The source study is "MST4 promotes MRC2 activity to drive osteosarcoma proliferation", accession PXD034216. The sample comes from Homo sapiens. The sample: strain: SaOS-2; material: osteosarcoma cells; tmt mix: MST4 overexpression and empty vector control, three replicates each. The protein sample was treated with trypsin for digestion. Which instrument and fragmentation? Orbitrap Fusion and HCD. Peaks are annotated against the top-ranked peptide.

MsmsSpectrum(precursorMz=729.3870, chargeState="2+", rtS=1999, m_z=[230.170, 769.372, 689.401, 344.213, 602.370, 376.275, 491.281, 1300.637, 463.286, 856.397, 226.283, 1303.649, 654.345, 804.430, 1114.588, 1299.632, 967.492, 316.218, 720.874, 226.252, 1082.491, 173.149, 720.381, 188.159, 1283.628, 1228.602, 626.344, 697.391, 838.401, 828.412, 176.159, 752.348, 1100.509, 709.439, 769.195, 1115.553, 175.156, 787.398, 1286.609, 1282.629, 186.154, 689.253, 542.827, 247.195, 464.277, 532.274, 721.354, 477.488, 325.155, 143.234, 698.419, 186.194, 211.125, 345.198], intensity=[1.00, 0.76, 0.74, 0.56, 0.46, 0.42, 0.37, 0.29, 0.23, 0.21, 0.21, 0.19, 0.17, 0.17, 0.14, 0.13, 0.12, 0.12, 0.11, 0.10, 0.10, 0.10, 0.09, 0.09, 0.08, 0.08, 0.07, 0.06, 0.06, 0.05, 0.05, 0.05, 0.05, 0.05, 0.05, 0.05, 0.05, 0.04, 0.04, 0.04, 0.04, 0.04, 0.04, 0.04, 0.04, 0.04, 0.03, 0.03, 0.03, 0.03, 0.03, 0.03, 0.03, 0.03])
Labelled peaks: 376.275 -> y1; 602.370 -> y3; 689.401 -> y4; 804.430 -> y5; 967.492 -> y6; 344.213 -> b1; 491.281 -> b2; 654.345 -> b3; 769.372 -> b4; 856.397 -> b5; 1082.491 -> b7; 787.398 -> y5-NH3; 752.348 -> b4-NH3; 316.218 -> a1; 463.286 -> a2; 626.344 -> a3; 828.412 -> a5; 720.381 -> precursor-H2O^2+; 720.874 -> precursor-NH3^2+; 230.170 -> whole tag
Best hit: [+229.1629]-NFYDSPEK[+229.1629]
Estimated probability: 99%
Modified residues: a TMT 6/10/11-plex tag on the N-terminus and a TMT 6/10/11-plex tag on K8; Formula: C61[13C]8H102N12[15N]2O20; Precursor error: -0.6 ppm; Share of listed intensity explained: 71%; Bond coverage: 6 of 7; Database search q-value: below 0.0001; Source protein: NADH dehydrogenase [ubiquinone] 1 beta subcomplex subunit 5, mitochondrial (NDUFB5, O43674); Observed mass: 1456.759 Da